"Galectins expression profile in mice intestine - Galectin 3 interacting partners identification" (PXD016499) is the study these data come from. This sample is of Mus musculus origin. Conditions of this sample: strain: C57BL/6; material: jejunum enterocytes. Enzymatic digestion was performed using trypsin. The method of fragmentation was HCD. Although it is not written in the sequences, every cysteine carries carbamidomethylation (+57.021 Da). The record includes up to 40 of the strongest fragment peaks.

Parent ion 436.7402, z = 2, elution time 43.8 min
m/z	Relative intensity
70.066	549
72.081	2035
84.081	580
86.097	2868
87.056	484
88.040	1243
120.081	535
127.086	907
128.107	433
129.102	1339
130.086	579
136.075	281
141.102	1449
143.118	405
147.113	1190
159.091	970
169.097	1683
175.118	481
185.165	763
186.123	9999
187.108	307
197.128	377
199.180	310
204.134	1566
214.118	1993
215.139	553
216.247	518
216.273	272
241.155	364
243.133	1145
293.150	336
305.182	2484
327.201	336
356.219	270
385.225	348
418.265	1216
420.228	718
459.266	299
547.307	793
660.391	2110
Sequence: [+26.0157]-GLEETVAK
Conf.: 0.75
Observed mass: 871.466 Da
Marked peaks: imm L/I 86.097, imm V 72.081, y1-H2O 129.102, y4 418.265, y1 147.113, y5 547.307, imm K-NH3 84.081, y1-NH3 130.086, b2 197.128